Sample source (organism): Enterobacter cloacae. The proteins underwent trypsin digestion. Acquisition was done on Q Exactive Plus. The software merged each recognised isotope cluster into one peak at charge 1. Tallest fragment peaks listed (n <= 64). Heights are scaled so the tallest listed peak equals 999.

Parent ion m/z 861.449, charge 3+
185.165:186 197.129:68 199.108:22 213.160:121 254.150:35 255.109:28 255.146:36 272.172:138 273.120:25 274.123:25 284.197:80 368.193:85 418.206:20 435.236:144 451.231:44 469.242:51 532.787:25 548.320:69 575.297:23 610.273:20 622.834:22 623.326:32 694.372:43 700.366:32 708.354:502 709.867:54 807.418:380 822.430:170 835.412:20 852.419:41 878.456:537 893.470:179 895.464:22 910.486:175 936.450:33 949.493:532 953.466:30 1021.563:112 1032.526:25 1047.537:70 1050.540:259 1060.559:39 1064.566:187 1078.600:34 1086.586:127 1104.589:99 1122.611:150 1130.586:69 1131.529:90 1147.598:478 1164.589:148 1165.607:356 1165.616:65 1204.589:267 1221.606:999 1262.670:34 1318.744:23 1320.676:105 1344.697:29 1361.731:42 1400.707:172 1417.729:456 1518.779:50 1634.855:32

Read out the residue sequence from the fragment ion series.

Taking the precursor at m/z 861.449 with its charge of 3+, we get a neutral mass of 2581.325 Da.

The y ladder begins at 19.018 (water plus a proton) and is read from the C-terminus:
y2 272.172: +253.154 = a gap (could be P + R, in either order)
y3 435.236: +163.064 = Y
y4 548.320: +113.084 = L/I
y5 708.354: +160.034 = C(+57.02)
y6 807.418: +99.064 = V
y7 878.456: +71.038 = A
y8 949.493: +71.037 = A
y9 1050.540: +101.047 = T
y10 1164.589: +114.049 = N
y11 1221.606: +57.017 = G
y12 1320.676: +99.070 = V
y13 1417.729: +97.053 = P
y14 1518.779: +101.050 = T
Remaining mass between the last y ion and MH+: 1063.55 = a gap, left open

Reading the b ions from the N-terminus, with a proton (1.007) as the start:
b2 213.160: +212.153 = a gap (could be L/I + V, in either order)
b3 284.197: +71.037 = A
b(n) 694.372: +410.175 = a gap, left open
b(n) 822.430: +128.058 = Q
b(n) 893.470: +71.040 = A
b(n) 1064.566: +171.096 = K(+43.01)
b(n) 1165.616: +101.050 = T
b(n) 1262.670: +97.054 = P
b(n) 1361.731: +99.061 = V

From these steps alone: <212.153>A<410.175>QAK(+43.01)TPVGNTAAVC(+57.02)LY<253.154>. I and L are not distinguished.

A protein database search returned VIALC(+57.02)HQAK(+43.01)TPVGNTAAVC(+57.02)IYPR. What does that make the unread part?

VI accounts for the 212.153 gap (calc. 212.152).
LC(+57.02)H accounts for the 410.175 gap (calc. 410.174).
PR accounts for the 253.154 gap (calc. 253.154).
The whole peptide comes to 2581.326 Da, against 2581.325 measured.

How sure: fairly confident, 90%
Marked peaks: 1221.606 -> y11; 878.456 -> y7; 949.493 -> y8; 708.354 -> y5; 1147.598 -> b10-H2O; 1417.729 -> y13; 807.418 -> y6; 1204.589 -> y11-NH3; 1050.540 -> y9; 1064.566 -> b9; 185.165 -> a2; 893.470 -> b8; 1400.707 -> y13-NH3; 822.430 -> b7; 1164.589 -> y10; 435.236 -> y3; 272.172 -> y2; 213.160 -> b2; 1320.676 -> y12; 368.193 -> int. PVGN; 284.197 -> b3; 1047.537 -> b9-NH3; 548.320 -> y4; 197.129 -> int. PV; 1165.616 -> b10; 469.242 -> int. PVGNT; 1518.779 -> y14; 694.372 -> b6; 1361.731 -> b12; 255.146 -> y2-NH3; 254.150 -> int. PVG; 1262.670 -> b11; 700.366 -> y13-H2O²⁺; 623.326 -> b11-NH3²⁺; 255.109 -> int. GNT-H2O; 532.787 -> b9²⁺; 274.123 -> int. LC(+57.02); 1032.526 -> y9-H2O; 273.120 -> int. GNT; 622.834 -> b11-H2O²⁺; 199.108 -> int. TP; 418.206 -> y3-NH3